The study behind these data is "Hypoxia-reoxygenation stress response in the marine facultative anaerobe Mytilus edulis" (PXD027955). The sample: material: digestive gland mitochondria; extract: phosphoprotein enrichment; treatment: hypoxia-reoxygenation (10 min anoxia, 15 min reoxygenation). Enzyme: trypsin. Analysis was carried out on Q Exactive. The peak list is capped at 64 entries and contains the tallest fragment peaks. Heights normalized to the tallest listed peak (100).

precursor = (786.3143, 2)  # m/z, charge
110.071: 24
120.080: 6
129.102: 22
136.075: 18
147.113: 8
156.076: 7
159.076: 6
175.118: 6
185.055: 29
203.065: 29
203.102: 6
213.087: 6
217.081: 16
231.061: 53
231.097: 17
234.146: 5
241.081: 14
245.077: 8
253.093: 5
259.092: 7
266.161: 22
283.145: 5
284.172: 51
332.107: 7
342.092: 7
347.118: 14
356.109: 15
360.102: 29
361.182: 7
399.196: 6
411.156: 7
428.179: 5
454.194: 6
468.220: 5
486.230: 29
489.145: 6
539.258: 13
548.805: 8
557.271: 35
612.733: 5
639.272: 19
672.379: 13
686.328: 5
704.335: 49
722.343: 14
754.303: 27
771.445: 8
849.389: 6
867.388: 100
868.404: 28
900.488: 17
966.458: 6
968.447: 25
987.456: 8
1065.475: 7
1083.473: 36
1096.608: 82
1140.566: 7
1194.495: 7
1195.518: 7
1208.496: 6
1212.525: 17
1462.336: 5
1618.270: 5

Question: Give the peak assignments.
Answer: y_1 +K 147.113, y_2 +H 284.172, y_3 +D 399.196, y_4 +S 486.230, y_5 +A 557.271, y_6 +F 704.335, y_8 +TY 968.447, y_9 +D 1083.473, y_10 +E 1212.525, b_2 +DD 231.061, b_3 +E 360.102, b_4 +E 489.145, y_1-H2O 129.102, y_2-H2O 266.161, y_4-H2O 468.220, y_5-H2O 539.258, y_6-H2O 686.328, y_7-H2O 849.389, y_10-H2O 1194.495, b_3-H2O 342.092, a_2 203.065, a_3 332.107, int. AS 159.076, int. DT 217.081, int. EE-CO 231.097, int. EE-H2O 241.081, int. DE 245.077, int. DH 253.093, int. EE 259.092, imm. H 110.071, imm. F 120.080, imm. Y 136.075

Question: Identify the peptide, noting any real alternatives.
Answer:
* DDEEDTYFASDHK	99%

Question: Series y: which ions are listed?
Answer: y1, y2, y3, y4, y5, y6, y8, y9 and y10.

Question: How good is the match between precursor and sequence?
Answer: +5.1 ppm, based on a calculated m/z of 786.3103.

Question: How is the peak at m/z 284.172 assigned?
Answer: The annotation at m/z 284.172 is y_2, which stands for the last 2 residues (HK), charge 1+.